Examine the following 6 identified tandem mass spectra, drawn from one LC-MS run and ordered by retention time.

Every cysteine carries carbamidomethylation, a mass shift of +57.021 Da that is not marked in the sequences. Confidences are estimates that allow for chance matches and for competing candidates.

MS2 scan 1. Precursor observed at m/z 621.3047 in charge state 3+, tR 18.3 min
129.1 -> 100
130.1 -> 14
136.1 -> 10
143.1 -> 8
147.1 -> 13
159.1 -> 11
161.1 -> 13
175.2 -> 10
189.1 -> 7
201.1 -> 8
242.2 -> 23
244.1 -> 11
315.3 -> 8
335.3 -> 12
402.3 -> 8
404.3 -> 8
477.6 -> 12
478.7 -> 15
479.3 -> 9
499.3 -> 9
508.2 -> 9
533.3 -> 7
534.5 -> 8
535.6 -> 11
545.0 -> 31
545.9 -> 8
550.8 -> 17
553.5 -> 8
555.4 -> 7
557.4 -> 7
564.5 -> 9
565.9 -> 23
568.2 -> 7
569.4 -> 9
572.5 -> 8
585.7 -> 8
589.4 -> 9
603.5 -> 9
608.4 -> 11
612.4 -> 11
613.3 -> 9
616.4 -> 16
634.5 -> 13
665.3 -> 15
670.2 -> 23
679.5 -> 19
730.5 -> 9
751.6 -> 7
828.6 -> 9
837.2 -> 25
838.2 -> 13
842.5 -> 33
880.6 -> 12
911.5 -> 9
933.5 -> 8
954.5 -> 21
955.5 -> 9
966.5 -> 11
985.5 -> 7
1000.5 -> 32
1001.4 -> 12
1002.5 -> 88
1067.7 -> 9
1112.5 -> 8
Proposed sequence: TSGN(+0.98)YATVISHNPDTKR (90%)
Modifications: deamidation on N4 | Error: -2.3 ppm | Matched intensity: 18%
Explained peaks:
136.1: imm Y
161.1: a2
175.2: y1
189.1: b2
404.3: y3
477.6: y8^2
534.5: y9^2
616.4: y5
634.5: y11^2
670.2: y12^2
751.6: y13^2
954.5: y8
955.5: y8 13C
1067.7: y9

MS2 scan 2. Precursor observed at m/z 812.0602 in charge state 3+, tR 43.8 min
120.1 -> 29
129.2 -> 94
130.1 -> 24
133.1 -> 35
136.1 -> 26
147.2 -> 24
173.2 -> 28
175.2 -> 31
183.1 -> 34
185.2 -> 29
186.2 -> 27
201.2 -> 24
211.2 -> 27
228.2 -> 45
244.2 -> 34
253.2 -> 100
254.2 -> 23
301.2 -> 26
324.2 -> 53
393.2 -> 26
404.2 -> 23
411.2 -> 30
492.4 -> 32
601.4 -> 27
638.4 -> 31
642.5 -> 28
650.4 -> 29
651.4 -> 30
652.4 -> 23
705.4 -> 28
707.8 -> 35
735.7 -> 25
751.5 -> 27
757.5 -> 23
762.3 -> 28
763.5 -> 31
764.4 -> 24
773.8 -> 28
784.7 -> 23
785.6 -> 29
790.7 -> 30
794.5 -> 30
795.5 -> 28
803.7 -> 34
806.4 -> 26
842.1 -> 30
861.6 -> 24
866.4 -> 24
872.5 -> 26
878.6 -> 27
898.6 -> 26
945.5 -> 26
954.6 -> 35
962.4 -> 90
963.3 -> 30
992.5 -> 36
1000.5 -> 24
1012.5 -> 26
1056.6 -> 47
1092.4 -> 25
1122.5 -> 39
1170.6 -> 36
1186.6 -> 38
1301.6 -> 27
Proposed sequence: DHASVQINVGEIDESGRFTGSSK at M+1 (99%)
Modifications: none | Matched intensity: 33% | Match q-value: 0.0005
Explained peaks:
120.1: imm F
129.2: y1-H2O
147.2: y1
253.2: b2
324.2: b3
393.2: b4-H2O
411.2: b4
638.4: b6
642.5: y12^2
735.7: y14^2
751.5: b7
763.5: b22^3
842.1: y16^2
898.6: y17^2
962.4: y18^2
1170.6: y11

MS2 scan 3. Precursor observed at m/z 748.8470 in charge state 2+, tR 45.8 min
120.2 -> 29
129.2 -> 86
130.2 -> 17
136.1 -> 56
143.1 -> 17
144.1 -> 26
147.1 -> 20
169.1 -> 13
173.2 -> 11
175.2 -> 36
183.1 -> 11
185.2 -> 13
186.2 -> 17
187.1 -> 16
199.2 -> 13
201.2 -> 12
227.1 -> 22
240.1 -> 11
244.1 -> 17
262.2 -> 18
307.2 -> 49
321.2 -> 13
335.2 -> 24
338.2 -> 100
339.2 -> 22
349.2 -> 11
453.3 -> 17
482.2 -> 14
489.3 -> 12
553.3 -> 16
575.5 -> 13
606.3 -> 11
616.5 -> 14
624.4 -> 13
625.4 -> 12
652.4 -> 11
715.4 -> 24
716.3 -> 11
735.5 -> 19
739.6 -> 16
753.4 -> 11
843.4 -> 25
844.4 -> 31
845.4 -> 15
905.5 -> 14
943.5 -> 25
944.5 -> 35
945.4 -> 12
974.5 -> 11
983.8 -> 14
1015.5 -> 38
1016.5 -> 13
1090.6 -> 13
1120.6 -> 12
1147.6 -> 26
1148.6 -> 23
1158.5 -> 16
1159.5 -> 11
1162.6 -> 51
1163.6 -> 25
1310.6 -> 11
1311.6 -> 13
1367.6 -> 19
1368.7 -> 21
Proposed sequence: KGYGFVEFDDYR at M+1 (99%)
Modifications: none | Matched intensity: 42% | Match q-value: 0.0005
Explained peaks:
120.2: imm F
136.1: imm Y
169.1: b2-NH3
175.2: y1
186.2: b2
321.2: a3 or y2-NH3
338.2: y2
349.2: b3
453.3: y3
553.3: b5
624.4: a6
652.4: b6
715.4: y5
716.3: y5 13C
739.6: precursor-H2O^2
844.4: y6
845.4: y6 13C
943.5: y7
1090.6: y8
1147.6: y9
1148.6: y9 13C
1158.5: b10
1159.5: b10 13C
1310.6: y10
1367.6: y11

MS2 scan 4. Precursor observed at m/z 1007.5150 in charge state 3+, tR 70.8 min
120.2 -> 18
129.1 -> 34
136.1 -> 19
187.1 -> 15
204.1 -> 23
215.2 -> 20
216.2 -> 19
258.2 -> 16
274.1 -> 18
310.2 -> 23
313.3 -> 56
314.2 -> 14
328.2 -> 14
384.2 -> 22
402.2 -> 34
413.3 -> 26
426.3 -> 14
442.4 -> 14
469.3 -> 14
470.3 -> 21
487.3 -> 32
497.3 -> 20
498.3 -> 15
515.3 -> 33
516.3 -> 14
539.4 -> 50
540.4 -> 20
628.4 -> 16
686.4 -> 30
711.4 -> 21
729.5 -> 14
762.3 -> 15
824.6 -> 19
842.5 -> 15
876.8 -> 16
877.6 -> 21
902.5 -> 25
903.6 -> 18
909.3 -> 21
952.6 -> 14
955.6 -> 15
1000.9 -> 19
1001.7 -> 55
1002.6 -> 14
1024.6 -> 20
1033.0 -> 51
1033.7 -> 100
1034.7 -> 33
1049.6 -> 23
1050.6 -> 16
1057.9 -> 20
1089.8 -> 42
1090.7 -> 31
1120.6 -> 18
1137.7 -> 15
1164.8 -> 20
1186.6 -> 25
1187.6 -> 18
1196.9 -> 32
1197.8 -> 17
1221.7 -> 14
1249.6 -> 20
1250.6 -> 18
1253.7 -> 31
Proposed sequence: SGEAGIITLIPSKPM(+15.99)CVEAFSEFPPLGR at M+1 (98%)
Modifications: oxidation on M15 | Matched intensity: 46% | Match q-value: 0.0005
Explained peaks:
120.2: imm F
215.2: y2-NH3
274.1: b3
328.2: y3-NH3
384.2: b5-H2O
402.2: b5
442.4: y4
487.3: a6
497.3: b6-H2O
515.3: b6
516.3: b6 13C
539.4: y5
540.4: y5 13C
628.4: b7
686.4: y6
711.4: b8-H2O
729.5: b8
824.6: b9-H2O
842.5: b9
902.5: y8
903.6: y8 13C
955.6: b10
1033.0: y18^2
1049.6: y9
1050.6: y9 13C
1089.8: y19^2
1120.6: y10
1196.9: y21^2
1249.6: y11
1250.6: y11 13C

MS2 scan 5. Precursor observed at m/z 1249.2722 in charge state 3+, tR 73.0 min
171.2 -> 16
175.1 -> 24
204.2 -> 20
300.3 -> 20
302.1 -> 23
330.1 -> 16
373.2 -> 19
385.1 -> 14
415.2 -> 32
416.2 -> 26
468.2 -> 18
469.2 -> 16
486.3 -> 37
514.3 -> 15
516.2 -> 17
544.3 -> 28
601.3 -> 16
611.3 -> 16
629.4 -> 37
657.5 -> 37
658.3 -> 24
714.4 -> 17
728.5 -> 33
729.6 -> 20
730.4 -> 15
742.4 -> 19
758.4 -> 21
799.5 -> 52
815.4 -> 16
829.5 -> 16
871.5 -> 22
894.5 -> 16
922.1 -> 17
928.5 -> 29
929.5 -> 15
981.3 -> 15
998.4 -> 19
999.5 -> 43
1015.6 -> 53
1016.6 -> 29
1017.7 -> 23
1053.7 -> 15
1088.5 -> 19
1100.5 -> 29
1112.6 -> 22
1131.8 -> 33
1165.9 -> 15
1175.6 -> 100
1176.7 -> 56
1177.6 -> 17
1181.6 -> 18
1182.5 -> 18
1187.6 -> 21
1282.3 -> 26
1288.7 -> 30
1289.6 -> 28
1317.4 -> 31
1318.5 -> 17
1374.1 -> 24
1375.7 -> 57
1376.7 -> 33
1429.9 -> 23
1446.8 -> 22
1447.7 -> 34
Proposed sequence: LGEDVDLEQIAAETHGYVGSDVASLCSEAALQQIR at M+1 (99%)
Modifications: only the fixed ones | Matched intensity: 64% | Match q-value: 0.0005
Explained peaks:
171.2: b2
175.1: y1
300.3: b3
415.2: b4
486.3: a5
514.3: b5
544.3: y4
601.3: a6
611.3: b6-H2O
629.4: b6
657.5: y5
714.4: a7
728.5: y6
729.6: y6 13C
742.4: b7
799.5: y7
871.5: b8
928.5: y8
929.5: y8 13C
999.5: b9 or b19^2
1015.6: y9
1016.6: y9 13C
1100.5: b21^2
1112.6: b10
1175.6: y10
1176.7: y10 13C
1181.6: y22^2
1288.7: y11
1289.6: y11 13C
1317.4: y25^2
1374.1: y26^2
1375.7: y12
1376.7: y12 13C
1446.8: y13

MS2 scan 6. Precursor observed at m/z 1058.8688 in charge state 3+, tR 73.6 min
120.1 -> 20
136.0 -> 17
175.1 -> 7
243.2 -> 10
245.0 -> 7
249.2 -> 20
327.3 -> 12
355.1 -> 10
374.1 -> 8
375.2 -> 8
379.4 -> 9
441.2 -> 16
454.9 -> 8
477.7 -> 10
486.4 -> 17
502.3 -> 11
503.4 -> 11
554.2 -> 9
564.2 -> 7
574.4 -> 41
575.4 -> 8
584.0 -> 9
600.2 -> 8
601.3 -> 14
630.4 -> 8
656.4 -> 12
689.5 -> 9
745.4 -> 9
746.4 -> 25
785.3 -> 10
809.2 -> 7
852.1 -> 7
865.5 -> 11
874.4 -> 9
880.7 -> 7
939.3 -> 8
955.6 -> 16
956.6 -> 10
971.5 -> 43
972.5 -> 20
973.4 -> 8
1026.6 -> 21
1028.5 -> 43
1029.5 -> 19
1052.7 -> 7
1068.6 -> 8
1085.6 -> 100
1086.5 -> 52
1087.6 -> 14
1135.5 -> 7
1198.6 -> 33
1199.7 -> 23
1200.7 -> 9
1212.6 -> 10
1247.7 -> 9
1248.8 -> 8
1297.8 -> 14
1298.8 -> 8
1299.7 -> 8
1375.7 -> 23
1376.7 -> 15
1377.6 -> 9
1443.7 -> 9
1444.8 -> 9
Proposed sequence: YLDEETVFHLQPSGLFVIGGPQGDAGLTGR at M+1 (99%)
Modifications: none | Matched intensity: 66% | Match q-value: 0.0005
Explained peaks:
120.1: imm F
136.0: imm Y
175.1: y1
249.2: a2
374.1: b3-H2O or y8^2
486.4: y10^2 or y5-NH3
503.4: y5
574.4: y6
575.4: y6 13C
689.5: y7
746.4: y8
865.5: b15^2
874.4: y9
939.3: b16^2
971.5: y10
972.5: y10 13C
1028.5: y11
1029.5: y11 13C
1052.7: precursor-H2O^3
1068.6: y12-NH3
1085.6: y12
1086.5: y12 13C
1198.6: y13
1199.7: y13 13C
1212.6: y24^2
1247.7: b10
1248.8: b10 13C
1297.8: y14
1298.8: y14 13C
1375.7: b11
1376.7: b11 13C

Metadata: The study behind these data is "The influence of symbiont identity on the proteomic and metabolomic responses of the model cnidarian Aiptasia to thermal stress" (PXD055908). Sample organism: Exaiptasia diaphana. Experimental condition: material: host tissue fraction (symbionts removed). The sample was digested using trypsin. Run on Orbitrap Fusion Lumos, fragmented with HCD. Fragments were measured at unit resolution, so match them within 0.5 m/z.